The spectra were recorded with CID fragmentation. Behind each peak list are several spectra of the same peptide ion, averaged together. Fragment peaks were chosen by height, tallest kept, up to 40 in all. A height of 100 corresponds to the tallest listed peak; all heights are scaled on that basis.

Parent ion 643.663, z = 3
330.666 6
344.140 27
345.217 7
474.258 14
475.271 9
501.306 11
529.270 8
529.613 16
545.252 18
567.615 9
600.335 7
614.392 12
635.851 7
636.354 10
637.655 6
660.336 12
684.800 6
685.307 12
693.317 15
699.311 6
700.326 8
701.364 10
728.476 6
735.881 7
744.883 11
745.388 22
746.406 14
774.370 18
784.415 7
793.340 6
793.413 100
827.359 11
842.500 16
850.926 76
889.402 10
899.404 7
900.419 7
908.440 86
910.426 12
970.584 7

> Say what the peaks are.
mz,ion
501.31,y4
614.39,y5 +L
842.50,y7 +DL
970.58,y8 +K
600.34,y10++ +ND
635.85,y11++ +A
701.36,y12++ +M
744.88,y13++ +S
793.41,y14++ +P
529.27,y14+++
850.93,y15++ +D
567.62,y15+++
908.44,y16++ +D
344.14,b3 +IDD
735.88,y13-H2O++
784.42,y14-H2O++
637.66,precursor-H2O+++
636.35,y11++ isotope

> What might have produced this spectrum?
IDDPSMANDKDLLQVVR - 99%